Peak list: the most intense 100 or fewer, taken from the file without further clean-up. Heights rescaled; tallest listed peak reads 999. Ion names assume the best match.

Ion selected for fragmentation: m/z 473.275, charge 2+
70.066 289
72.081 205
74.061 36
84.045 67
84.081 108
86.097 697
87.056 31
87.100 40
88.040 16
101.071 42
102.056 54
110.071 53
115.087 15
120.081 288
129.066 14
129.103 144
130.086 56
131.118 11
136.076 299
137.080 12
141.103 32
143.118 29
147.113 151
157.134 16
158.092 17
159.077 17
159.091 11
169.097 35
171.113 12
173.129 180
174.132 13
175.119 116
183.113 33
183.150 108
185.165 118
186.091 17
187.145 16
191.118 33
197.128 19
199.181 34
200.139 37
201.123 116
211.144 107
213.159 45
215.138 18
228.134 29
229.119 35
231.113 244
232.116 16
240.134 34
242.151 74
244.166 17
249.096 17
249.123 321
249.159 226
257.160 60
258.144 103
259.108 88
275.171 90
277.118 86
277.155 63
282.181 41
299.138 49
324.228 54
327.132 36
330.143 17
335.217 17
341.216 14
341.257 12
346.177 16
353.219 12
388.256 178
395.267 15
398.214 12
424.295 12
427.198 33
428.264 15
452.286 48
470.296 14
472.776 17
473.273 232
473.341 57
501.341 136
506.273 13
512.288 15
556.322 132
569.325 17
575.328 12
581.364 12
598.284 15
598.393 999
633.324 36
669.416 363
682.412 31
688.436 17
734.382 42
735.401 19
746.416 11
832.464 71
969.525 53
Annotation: {"598.393": "y5+", "86.097": "immonium L/I", "249.123": "a2+", "70.066": "immonium P", "120.081": "immonium F", "473.273": "parent++", "388.256": "y3+", "147.113": "y1+", "129.103": "y1-H2O+", "501.341": "y4+", "84.081": "immonium K-NH3", "183.150": "internal PL-CO", "211.144": "internal PL", "258.144": "y2-NH3+", "275.171": "y2+", "259.108": "b2-H2O+", "277.118": "b2+", "242.151": "internal LQ", "84.045": "immonium E-H2O", "257.160": "y2-H2O+", "130.086": "y1-NH3+", "324.228": "internal PLL", "102.056": "a1+", "452.286": "internal PLLQ", "101.071": "immonium Q", "282.181": "internal APL", "87.100": "immonium L/I isotope", "169.097": "internal AP", "427.198": "b4-H2O+", "141.103": "internal AP-CO", "330.143": "b3-H2O+", "335.217": "y6++", "395.267": "internal APLL", "581.364": "y5-NH3+"}
Sequence: EFAPLLQK
Confidence: 0.99
PTMs: none
Molecular formula: C45H72N10O12
Theoretical neutral mass: 944.5331 Da
Bond coverage: 6 of 7
Source protein: NADPH-dependent beta-ketoacyl reductase (RhlG) (SMACR_02554, A0A8S8ZGK9)
Location: 141-148
Organism: Sordaria macrospora
Neutral mass: 944.535 Da
Residues whose order the peaks leave open: E1-F2

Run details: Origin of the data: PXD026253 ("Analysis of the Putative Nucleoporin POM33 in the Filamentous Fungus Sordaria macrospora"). Sample origin: Sordaria macrospora. Sample details: material: mycelium; medium: biomalt maize medium (BMM), liquid; time: 3 days growth; extract: anti-TagRFP-T pulldown, in-gel tryptic digest. The digest was prepared with trypsin. Instrument used: Q Exactive HF. Processing: isotope clusters collapsed and converted to charge 1; other peaks left as measured.